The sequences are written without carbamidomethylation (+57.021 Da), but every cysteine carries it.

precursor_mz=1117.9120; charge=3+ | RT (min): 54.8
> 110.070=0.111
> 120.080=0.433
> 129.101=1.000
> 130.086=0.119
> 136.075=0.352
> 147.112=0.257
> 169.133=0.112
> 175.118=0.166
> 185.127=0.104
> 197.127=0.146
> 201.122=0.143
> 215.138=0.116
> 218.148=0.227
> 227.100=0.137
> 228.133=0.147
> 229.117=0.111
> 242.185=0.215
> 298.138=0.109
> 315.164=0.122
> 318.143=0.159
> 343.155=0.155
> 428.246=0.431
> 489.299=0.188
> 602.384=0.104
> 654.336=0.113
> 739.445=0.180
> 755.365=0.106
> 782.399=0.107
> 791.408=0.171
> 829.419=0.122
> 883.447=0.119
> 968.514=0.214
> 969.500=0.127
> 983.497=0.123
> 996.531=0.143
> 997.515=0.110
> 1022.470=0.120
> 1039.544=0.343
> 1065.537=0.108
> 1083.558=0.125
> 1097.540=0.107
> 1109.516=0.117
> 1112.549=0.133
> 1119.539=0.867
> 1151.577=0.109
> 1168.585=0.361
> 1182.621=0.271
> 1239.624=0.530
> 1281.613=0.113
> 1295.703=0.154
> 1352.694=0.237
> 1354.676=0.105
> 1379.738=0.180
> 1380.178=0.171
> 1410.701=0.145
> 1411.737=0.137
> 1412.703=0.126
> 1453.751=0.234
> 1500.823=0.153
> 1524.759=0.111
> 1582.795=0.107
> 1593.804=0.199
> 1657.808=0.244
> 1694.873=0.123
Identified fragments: 147.112 (y1) | 218.148 (y2) | 489.299 (y5) | 602.384 (y6) | 739.445 (y7) | 968.514 (y9) | 1039.544 (y10) | 1168.585 (y11) | 1239.624 (y12) | 1352.694 (y13) | 1453.751 (y14) | 1657.808 (y16) | 242.185 (b2) | 428.246 (b4) | 654.336 (b6) | 782.399 (b8) | 883.447 (b9) | 996.531 (b10) | 1083.558 (b11) | 1182.621 (b12) | 1295.703 (b13) | 1524.759 (b15) | 791.408 (b16++) | 1694.873 (b17) | 129.101 (y1-H2O) | 130.086 (y1-NH3) | 201.122 (y2-NH3) | 1582.795 (y15-H2O) | 1593.804 (y16-CH4SO) | 1065.537 (b11-H2O) | 185.127 (internal-LA) | 197.127 (internal-TL-H2O) | 215.138 (internal-TL) | 227.100 (internal-PE) | 228.133 (internal-GIG) | 229.117 (internal-ID) | 298.138 (internal-PEA) | 315.164 (internal-KAD) | 318.143 (internal-IGM[Oxidation]) | 110.070 (Imm-H)
Leading candidate: IKADPEAGTLSVIDNGIGM[Oxidation]TLAEANDHLGTIAK
Conf.: 99%
Other possibilities: none in contention
Mods: oxidation on M19; Cleavages seen: 23 of 32; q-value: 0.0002; Neutral mass: 3350.714 Da; Stretches of unproven order: I1-K2, A3-D4, P5-E6, A7-G8, D14-N15, G18-M19, N25-D26, G29-I31

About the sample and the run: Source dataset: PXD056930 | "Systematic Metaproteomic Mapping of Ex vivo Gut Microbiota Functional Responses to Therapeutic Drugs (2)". Sample details: organism: human gut metagenome; material: feces (ex vivo cultured gut microbiota). The enzyme used for digestion was trypsin. The instrument was Orbitrap Exploris 480, and the fragmentation method was HCD.